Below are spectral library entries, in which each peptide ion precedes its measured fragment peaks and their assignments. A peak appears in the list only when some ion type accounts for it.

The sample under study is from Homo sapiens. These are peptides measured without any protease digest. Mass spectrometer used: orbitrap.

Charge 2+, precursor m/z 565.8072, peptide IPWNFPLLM
120.081 [100] = immonium F
150.058 [64] = y1
159.092 [26] = immonium W
183.149 [16] = a2
211.144 [20] = b2
245.130 [4] = y2-H2O
263.143 [14] = y2
324.229 [4] = PLL internal
359.172 [6] = NFP internal
397.223 [4] = b3
398.182 [43] = PWN internal
448.199 [3] = WNF internal
472.256 [3] = NFPL internal
483.271 [3] = a4
494.240 [8] = b4-NH3
511.266 [33] = b4
545.250 [46] = PWNF internal
630.340 [35] = a5
641.302 [9] = b5-NH3
658.334 [64] = b5
738.361 [8] = b6-NH3
755.388 [17] = b6
840.476 [5] = a7
851.450 [3] = b7-NH3
868.468 [5] = b7
Match confidence: good, 90%
Other possibilities: PWNFPLLML, speculative, 5%

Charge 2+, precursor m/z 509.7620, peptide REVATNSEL
112.087 [10] = immonium R-NH3
132.102 [73] = y1
243.134 [43] = y2-H2O
258.156 [5] = a2
286.151 [12] = b2
348.177 [6] = y3
357.224 [10] = a3
379.693 [11] = b7^2
385.220 [22] = b3
428.262 [15] = a4
456.256 [61] = b4
529.309 [16] = a5
539.293 [28] = b5-H2O
557.304 [46] = b5
643.351 [19] = a6
654.320 [11] = b6-NH3
671.347 [80] = b6
730.384 [68] = a7
740.368 [100] = b7-H2O
758.378 [53] = b7
859.426 [73] = a8
870.390 [7] = b8-NH3
887.419 [37] = b8
Match confidence: firm, 99%

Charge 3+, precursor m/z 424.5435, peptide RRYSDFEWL
120.081 [22] = immonium F
132.102 [17] = y1
136.076 [10] = immonium Y
159.092 [50] = immonium W
277.119 [1] = FE internal
282.156 [2] = b4^2
330.664 [1] = b5-H2O^2
407.204 [1] = RYS internal
459.246 [1] = b3-NH3
522.230 [1] = RYSD internal
546.279 [2] = b4-NH3
636.310 [2] = precursor^2
661.305 [22] = b5-NH3
678.332 [100] = b5
797.407 [4] = a6
808.374 [4] = b6-NH3
825.398 [14] = b6
926.453 [55] = a7
936.432 [3] = b7-H2O
937.417 [4] = b7-NH3
954.442 [35] = b7
1112.523 [8] = a8
1140.521 [2] = b8
Match confidence: firm, 99%